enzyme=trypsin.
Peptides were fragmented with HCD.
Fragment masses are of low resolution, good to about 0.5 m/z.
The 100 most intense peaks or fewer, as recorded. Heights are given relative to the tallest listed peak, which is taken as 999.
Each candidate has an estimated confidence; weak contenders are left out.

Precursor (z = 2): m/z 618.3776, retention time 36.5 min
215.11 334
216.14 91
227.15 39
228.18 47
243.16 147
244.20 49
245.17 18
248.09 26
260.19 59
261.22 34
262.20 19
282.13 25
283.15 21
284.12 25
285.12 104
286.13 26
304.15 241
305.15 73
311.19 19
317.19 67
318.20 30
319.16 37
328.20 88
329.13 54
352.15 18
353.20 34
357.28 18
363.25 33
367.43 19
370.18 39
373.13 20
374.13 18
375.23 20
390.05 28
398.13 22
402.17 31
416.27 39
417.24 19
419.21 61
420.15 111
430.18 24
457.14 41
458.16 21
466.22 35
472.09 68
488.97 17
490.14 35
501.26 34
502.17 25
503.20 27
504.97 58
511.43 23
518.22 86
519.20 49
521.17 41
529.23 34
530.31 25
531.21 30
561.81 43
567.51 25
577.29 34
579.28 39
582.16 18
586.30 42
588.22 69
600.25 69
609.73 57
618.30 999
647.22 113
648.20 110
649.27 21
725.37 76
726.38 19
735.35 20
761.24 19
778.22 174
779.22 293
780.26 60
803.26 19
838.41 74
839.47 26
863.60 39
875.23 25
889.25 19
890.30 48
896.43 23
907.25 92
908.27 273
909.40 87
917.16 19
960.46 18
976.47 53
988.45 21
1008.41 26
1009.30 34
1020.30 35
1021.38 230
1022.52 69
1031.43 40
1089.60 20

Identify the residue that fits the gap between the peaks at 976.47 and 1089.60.
Gap 113.13: leucine or isoleucine (L/I), residue mass 113.08.

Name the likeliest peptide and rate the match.
LNGILHSAGIIK 99%

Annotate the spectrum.
228.18 = b2 | 260.19 = y2 | 285.12 = b3 | 363.25 = y7^2 | 370.18 = a4 | 373.13 = y3 | 398.13 = b4 | 420.15 = y8^2 | 430.18 = y4 | 501.26 = y5 | 504.97 = y10^2 | 511.43 = b5 | 561.81 = y11^2 | 588.22 = y6 | 725.37 = y7 | 726.38 = y7+i | 735.35 = b7 | 838.41 = y8 | 839.47 = y8+i | 976.47 = b10 | 1008.41 = y10 | 1089.60 = b11

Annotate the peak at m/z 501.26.
The ion observed at m/z 501.26 is y5. It represents the last 5 residues (AGIIK), charge 1+.